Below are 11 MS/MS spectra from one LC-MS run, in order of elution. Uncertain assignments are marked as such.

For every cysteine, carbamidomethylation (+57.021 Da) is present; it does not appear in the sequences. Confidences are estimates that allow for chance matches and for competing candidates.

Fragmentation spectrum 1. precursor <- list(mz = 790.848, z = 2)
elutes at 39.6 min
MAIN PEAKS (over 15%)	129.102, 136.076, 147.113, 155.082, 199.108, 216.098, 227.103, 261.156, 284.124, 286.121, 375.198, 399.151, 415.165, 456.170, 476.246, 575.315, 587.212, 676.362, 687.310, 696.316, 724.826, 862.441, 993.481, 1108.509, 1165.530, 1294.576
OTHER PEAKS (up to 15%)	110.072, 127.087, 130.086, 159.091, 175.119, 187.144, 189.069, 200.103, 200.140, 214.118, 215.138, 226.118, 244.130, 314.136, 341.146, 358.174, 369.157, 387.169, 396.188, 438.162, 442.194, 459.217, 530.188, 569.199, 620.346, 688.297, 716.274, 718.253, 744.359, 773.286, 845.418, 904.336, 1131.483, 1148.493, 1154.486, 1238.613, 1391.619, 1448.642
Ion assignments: y(1) (147.113) | y(2) (261.156) | y(3) (375.198) | y(4) (476.246) | y(5) (575.315) | y(6) (676.362) | y(7) (862.441) | y(8) (993.481) | y(9) (1108.509) | y(10) (1165.530) | y(11) (1294.576) | y(12) (1391.619) | y(12)++ (696.316) | y(13) (1448.642) | y(13)++ (724.826) | b(2) (189.069) | b(3) (286.121) | b(4) (415.165) | b(6) (587.212) | b(7) (718.253) | b(8) (904.336) | y(1)-H2O (129.102) | y(1)-NH3 (130.086) | y(2)-NH3 (244.130) | y(3)-NH3 (358.174) | y(4)-NH3 (459.217) | y(7)-NH3 (845.418) | y(10)-NH3 (1148.493) | y(12)-H2O++ (687.310) | b(6)-H2O (569.199) | a(4) (387.169) | int(GP-CO) (127.087) | int(GP) (155.082) | int(PE-CO) (199.108) | int(TN) (216.098) | int(PE) (227.103) | int(GPE) (284.124) | int(GPEG) (341.146) | int(PEGD) (399.151) | int(PEGDM) (530.188) | int(PEGDMW) (716.274) | immonium W (159.091)
Suggested sequence: MGPEGDMWTVTNNK isolated at M+1 (prob. 99%)
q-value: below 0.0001
Stretches of unproven order: none

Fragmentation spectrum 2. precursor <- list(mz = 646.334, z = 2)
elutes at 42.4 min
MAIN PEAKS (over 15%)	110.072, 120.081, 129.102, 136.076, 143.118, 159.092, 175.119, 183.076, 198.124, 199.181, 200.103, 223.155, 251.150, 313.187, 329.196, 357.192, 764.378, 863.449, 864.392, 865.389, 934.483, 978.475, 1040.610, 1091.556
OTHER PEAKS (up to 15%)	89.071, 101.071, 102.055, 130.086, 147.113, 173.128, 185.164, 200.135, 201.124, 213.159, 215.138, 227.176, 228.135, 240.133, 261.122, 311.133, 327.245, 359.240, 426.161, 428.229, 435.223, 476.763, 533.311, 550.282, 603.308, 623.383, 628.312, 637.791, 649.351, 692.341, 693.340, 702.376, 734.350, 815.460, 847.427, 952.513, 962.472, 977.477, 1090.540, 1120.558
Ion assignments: y(1) (175.119) | y(3) (359.240) | y(6) (692.341) | y(8) (864.392) | y(9) (977.477) | b(2) (200.103) | b(3) (313.187) | b(2)-NH3 (183.076) | immonium Q (101.071) | y(6) isotope (693.340) | y(8) isotope (865.389) | y(9) isotope (978.475)
Suggested sequence: AQLIGDSMDLAR isolated at M+2 (prob. 99%)
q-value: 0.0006
Stretches of unproven order: A1-Q2, G5-D6, S7-D9, L10-A11

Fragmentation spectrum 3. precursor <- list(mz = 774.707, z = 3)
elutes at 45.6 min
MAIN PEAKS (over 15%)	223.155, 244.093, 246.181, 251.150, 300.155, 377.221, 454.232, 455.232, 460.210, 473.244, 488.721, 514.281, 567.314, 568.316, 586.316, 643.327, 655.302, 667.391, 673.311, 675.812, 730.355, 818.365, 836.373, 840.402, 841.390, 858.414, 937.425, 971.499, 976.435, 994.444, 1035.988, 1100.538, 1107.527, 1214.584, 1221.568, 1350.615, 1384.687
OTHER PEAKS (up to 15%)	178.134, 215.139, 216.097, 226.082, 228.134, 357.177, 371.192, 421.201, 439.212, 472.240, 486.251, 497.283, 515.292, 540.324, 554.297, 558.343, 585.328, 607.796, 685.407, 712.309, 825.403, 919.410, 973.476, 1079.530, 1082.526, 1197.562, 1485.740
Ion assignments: y(2) (246.181) | y(3) (377.221) | y(4) (514.281) | y(5) (643.327) | y(6) (730.355) | y(7) (858.414) | y(8) (971.499) | y(8)++ (486.251) | y(9) (1100.538) | y(10) (1214.584) | y(10)++ (607.796) | y(12) (1384.687) | y(13) (1485.740) | y(18)++ (1035.988) | b(2) (251.150) | b(4) (439.212) | b(6) (673.311) | b(7) (836.373) | b(8) (937.425) | b(9) (994.444) | b(10) (1107.527) | b(11) (1221.568) | b(12) (1350.615) | b(12)++ (675.812) | y(7)-H2O (840.402) | y(7)-NH3 (841.390) | y(9)-H2O (1082.526) | y(10)-NH3 (1197.562) | b(4)-H2O (421.201) | b(6)-H2O (655.302) | b(7)-H2O (818.365) | b(8)-H2O (919.410) | b(8)-H2O++ (460.210) | b(9)-H2O (976.435) | b(9)-H2O++ (488.721) | a(2) (223.155) | a(10) (1079.530) | int(QS) (216.097) | int(NE-H2O) (226.082) | int(LN) (228.134) | int(NE) (244.093) | int(LNE) (357.177) | int(EIQ) (371.192)
Suggested sequence: HIGMFSYTGLNEIQSEHMVK isolated at M+1 (prob. 99%)
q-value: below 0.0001
Stretches of unproven order: H1-I2, G3-M4, F5-S6, V19-K20

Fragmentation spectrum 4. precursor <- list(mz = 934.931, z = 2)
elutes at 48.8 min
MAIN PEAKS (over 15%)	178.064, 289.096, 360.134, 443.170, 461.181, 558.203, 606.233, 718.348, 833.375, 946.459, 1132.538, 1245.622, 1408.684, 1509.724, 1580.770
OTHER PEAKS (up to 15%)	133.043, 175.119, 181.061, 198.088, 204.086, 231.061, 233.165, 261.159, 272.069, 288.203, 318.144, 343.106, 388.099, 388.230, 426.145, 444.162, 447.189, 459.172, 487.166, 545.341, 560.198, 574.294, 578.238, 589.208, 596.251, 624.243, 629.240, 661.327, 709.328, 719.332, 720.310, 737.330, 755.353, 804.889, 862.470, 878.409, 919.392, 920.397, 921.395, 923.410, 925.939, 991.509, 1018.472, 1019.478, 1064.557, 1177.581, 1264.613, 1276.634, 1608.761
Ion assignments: no ion series assigned
Suggested sequence: no confident match

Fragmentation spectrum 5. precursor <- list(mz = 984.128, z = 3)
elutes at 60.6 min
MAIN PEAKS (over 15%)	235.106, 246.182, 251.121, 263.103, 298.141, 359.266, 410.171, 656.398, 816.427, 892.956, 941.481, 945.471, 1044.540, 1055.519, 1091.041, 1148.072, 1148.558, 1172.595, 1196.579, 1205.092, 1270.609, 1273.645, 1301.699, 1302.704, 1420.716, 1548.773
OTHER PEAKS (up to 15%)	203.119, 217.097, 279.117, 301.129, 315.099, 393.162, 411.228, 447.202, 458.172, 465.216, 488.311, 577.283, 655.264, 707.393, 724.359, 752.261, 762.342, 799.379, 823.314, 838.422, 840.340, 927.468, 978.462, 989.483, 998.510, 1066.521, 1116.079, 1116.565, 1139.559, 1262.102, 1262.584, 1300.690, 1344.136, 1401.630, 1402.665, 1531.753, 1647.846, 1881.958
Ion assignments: y(2) (246.182) | y(3) (359.266) | y(4) (488.311) | y(6) (656.398) | y(7) (816.427) | y(8) (945.471) | y(9) (1044.540) | y(10) (1172.595) | y(11) (1273.645) | y(12) (1420.716) | y(13) (1548.773) | y(14) (1647.846) | y(15)++ (892.956) | y(16) (1881.958) | y(16)++ (941.481) | y(17)++ (998.510) | y(18)++ (1055.519) | y(19)++ (1091.041) | y(20)++ (1148.072) | y(21)++ (1205.092) | y(22)++ (1270.609) | y(23)++ (1344.136) | b(2) (263.103) | b(3) (410.171) | b(5) (655.264) | b(7) (840.340) | y(8)-H2O (927.468) | y(13)-NH3 (1531.753) | y(20)-NH3++ (1139.559) | y(21)-NH3++ (1196.579) | y(22)-NH3++ (1262.102) | b(7)-NH3 (823.314) | a(2) (235.106) | int(FM-CO) (251.121) | int(FM) (279.117) | int(PAE) (298.141) | int(FMN) (393.162) | int(ECPA) (458.172)
Suggested sequence: FDFMNNANNPHVQFTQVECPAEIVK isolated at M+1 (prob. 99%)
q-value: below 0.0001
Stretches of unproven order: F1-D2, P20-A21, V24-K25

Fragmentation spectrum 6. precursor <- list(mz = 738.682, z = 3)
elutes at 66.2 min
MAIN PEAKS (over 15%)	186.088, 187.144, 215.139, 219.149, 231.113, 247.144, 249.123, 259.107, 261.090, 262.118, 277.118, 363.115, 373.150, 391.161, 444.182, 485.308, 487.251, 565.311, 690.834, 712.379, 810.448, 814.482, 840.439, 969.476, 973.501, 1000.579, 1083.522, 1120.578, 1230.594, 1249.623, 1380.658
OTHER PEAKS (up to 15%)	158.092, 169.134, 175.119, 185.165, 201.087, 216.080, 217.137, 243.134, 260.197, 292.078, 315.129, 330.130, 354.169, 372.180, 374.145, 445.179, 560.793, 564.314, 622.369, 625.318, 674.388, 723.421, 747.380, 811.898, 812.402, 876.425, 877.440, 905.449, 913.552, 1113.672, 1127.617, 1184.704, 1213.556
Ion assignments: y(2) (260.197) | y(4) (485.308) | y(5) (622.369) | y(6) (723.421) | y(7) (810.448) | y(8) (973.501) | y(9) (1120.578) | y(9)++ (560.793) | y(10) (1249.623) | y(10)++ (625.318) | y(11) (1380.658) | y(11)++ (690.834) | y(12)++ (747.380) | y(13)++ (811.898) | y(14)++ (876.425) | b(2) (277.118) | b(3) (391.161) | b(2)-H2O (259.107) | b(3)-H2O (373.150) | a(2) (249.123) | int(NA-CO) (158.092) | int(NA) (186.088) | int(AE) (201.087) | int(EL-CO) (215.139) | int(EL) (243.134) | int(ME) (261.090) | int(FN) (262.118) | int(NAE) (315.129) | int(AEE) (330.130) | y(13)++ isotope (812.402)
Suggested sequence: EFNAEELMEFYSTHPQLK isolated at M+1 (prob. 99%)
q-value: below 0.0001
Stretches of unproven order: E1-F2, P15-Q16, L17-K18

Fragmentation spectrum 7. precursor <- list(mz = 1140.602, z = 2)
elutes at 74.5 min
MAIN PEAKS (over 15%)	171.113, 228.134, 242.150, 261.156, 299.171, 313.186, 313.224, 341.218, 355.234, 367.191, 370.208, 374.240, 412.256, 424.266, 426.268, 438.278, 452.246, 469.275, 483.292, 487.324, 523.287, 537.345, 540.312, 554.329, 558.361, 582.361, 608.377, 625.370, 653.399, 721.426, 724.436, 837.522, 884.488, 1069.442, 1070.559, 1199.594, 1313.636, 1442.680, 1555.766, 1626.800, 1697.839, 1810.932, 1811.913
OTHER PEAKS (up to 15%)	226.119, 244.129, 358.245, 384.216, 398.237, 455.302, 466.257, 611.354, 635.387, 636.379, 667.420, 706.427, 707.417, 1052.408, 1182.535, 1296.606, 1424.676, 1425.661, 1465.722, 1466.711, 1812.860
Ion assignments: y(2) (261.156) | y(3) (374.240) | y(4) (487.324) | y(5) (558.361) | y(6) (721.426) | y(7) (884.488) | y(9) (1070.559) | y(10) (1199.594) | y(11) (1313.636) | y(12) (1442.680) | y(13) (1555.766) | y(14) (1626.800) | y(15) (1697.839) | y(16) (1810.932) | b(2) (171.113) | b(3) (228.134) | b(4) (341.218) | b(5) (469.275) | b(6) (582.361) | b(7) (653.399) | b(8) (724.436) | b(9) (837.522) | y(2)-NH3 (244.129) | y(11)-NH3 (1296.606) | y(12)-H2O (1424.676) | y(12)-NH3 (1425.661) | b(5)-NH3 (452.246) | b(7)-H2O (635.387) | b(8)-H2O (706.427) | a(4) (313.224) | int(LQ) (242.150) | int(GLQ) (299.171) | int(QLA) (313.186) | int(LQL) (355.234) | int(VGLQ) (398.237) | int(GLQL) (412.256) | int(LQLA) (426.268)
Suggested sequence: AVGLQLAAIENEGEYYAILNK isolated at M+1 (prob. 99%)
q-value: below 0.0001
Stretches of unproven order: A1-V2, G13-E14, N20-K21

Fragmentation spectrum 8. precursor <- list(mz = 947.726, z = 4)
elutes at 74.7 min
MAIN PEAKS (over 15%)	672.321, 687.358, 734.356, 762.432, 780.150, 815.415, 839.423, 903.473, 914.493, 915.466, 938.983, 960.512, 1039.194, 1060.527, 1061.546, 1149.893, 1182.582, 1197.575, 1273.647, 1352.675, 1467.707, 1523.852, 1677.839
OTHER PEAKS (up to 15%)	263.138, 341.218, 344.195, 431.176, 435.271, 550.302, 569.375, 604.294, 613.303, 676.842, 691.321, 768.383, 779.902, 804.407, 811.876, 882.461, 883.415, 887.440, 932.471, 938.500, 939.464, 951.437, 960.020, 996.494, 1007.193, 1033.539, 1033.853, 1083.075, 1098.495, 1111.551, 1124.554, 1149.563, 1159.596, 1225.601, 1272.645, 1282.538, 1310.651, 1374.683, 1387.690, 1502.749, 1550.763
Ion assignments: y(3) (435.271) | y(4) (550.302) | y(5) (687.358) | y(6) (815.415) | y(7) (914.493) | y(8) (1061.546) | y(11) (1352.675) | y(11)++ (676.842) | y(12) (1467.707) | y(12)++ (734.356) | y(14) (1677.839) | y(14)++ (839.423) | y(15)++ (903.473) | y(16)++ (960.020) | y(18)++ (1083.075) | y(26)+++ (1039.194) | y(29)+++ (1149.563) | y(30)+++ (1182.582) | b(3) (341.218) | b(6) (672.321) | b(14)++ (811.876) | b(27)++ (1550.763) | int(VDTD) (431.176) | y(29)+++ isotope (1149.893)
Suggested sequence: LQVDTDPPHDYNQVFVLKPLN[Deamidated]GSFFVQHDIFR isolated at M+1 (prob. 90%)
Stretches of unproven order: L1-Q2, D4-D6, P7-V14, F15-V16, P19-L20, G22-F24, I30-R32

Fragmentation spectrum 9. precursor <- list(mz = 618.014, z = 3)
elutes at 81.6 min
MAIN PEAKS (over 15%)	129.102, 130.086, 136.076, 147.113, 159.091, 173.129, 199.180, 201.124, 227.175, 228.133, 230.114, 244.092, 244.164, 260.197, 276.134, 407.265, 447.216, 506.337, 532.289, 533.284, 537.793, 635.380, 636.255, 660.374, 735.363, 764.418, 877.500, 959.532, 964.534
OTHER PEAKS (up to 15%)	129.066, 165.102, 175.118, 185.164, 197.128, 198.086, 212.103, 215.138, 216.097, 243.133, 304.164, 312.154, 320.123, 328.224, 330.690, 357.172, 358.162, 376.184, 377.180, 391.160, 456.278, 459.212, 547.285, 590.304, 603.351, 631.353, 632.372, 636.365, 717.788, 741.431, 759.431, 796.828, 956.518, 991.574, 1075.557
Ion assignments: y(1) (147.113) | y(2) (260.197) | y(3) (407.265) | y(4) (506.337) | y(5) (635.380) | y(6) (764.418) | y(7) (877.500) | y(8) (964.534) | b(2) (227.175) | b(3) (328.224) | b(4) (456.278) | b(5) (603.351) | b(6) (660.374) | b(7) (759.431) | y(1)-H2O (129.102) | y(1)-NH3 (130.086) | y(9)-NH3 (1075.557) | y(9)-H2O++ (537.793) | b(7)-H2O (741.431) | b(9)-H2O (956.518) | a(2) (199.180) | a(6) (632.372) | int(SL-CO) (173.129) | int(IT-H2O) (197.128) | int(QS-H2O) (198.086) | int(SL) (201.124) | int(TQ-H2O) (212.103) | int(IT) (215.138) | int(QS) (216.097) | int(VQ) (228.133) | int(TQ) (230.114) | int(LE) (243.133) | int(QF) (276.134) | int(FGV) (304.164) | int(EEV) (358.162) | int(EVF) (376.184) | int(TQF) (377.180)
Suggested sequence: LITQFGVQSLEEVFLK isolated at M+1 (prob. 99%)
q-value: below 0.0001
Stretches of unproven order: none

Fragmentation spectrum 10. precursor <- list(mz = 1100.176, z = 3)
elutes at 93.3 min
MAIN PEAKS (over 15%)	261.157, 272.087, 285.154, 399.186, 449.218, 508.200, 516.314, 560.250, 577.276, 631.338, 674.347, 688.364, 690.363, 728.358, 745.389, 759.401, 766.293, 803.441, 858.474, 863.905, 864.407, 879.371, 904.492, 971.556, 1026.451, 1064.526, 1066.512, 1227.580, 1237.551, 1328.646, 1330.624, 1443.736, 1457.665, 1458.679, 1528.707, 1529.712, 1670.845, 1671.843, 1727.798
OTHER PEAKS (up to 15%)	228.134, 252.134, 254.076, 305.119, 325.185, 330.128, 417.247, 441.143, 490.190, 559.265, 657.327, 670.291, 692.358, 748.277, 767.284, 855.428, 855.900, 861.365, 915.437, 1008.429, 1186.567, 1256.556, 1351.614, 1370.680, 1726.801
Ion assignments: y(2) (261.157) | y(4) (449.218) | y(5) (577.276) | y(6) (690.363) | y(7) (803.441) | y(8) (904.492) | y(9) (1064.526) | y(10) (1227.580) | y(11) (1328.646) | y(12) (1457.665) | y(13) (1528.707) | y(15) (1726.801) | y(15)++ (863.905) | b(5) (508.200) | b(7) (766.293) | b(8) (879.371) | b(9) (1026.451) | y(5)-NH3 (560.250) | b(3)-H2O (272.087) | b(5)-H2O (490.190) | b(7)-H2O (748.277) | b(8)-H2O (861.365) | b(9)-H2O (1008.429) | b(11)-H2O (1237.551) | b(12)-NH3 (1351.614) | int(AEE) (330.128) | int(PTAE) (399.186) | y(15)++ isotope (864.407) | y(12) isotope (1458.679) | y(13) isotope (1529.712) | y(15) isotope (1727.798)
Suggested sequence: DSSFAEELFQTISNPTAETYCTIIQGMNK isolated at M+3 (prob. 60%); else DSSFAEELFQTISN[Deamidated]PTAETYCTIIQGMNK isolated at M+2 (prob. 35%)

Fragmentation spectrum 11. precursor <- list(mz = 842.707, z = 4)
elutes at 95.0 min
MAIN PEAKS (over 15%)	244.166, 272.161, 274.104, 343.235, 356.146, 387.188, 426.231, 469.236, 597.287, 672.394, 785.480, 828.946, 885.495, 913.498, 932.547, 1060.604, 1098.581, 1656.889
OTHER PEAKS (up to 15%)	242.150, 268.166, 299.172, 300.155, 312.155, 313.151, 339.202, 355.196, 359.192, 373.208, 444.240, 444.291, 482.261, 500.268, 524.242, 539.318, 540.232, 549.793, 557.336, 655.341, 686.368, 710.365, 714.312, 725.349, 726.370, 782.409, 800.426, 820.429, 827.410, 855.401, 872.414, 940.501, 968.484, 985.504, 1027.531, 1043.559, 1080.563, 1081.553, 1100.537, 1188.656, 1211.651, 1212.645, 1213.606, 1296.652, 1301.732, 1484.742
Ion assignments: y(2) (244.166) | y(3) (343.235) | y(6) (672.394) | y(7) (785.480) | y(8) (932.547) | y(9) (1060.604) | y(10) (1188.656) | y(11) (1301.732) | y(14) (1656.889) | y(14)++ (828.946) | y(15)++ (885.495) | b(3) (272.161) | b(4) (373.208) | b(5) (444.240) | b(6) (557.336) | b(7) (686.368) | b(8) (800.426) | b(9) (913.498) | b(10) (1027.531) | b(11) (1098.581) | b(12) (1211.651) | b(15) (1484.742) | y(14)-NH3++ (820.429) | b(4)-H2O (355.196) | b(5)-H2O (426.231) | b(6)-H2O (539.318) | b(8)-H2O (782.409) | b(11)-H2O (1080.563) | b(11)-NH3 (1081.553) | int(LQ) (242.150) | int(SEG) (274.104) | int(INA) (299.172) | int(EGI) (300.155) | int(PEE) (356.146) | int(ISEG) (387.188) | int(PEELQ) (597.287) | int(PEELQQ) (725.349) | b(12) isotope (1212.645)
Suggested sequence: SALTALENINAISEGILPEELQQFLDITVPK isolated at M+1 (prob. 99%)
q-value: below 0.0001
Stretches of unproven order: S1-L3, S13-G15, P18-E20, D26-T28, P30-K31

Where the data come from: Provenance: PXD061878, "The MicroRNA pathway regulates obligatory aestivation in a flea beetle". In terms of species, the sample is from Psylliodes chrysocephalus. Recorded for this sample: material: whole body, adult females (pool of 4). Protein digestion was performed with trypsin. Instrument and fragmentation method: Q Exactive, HCD.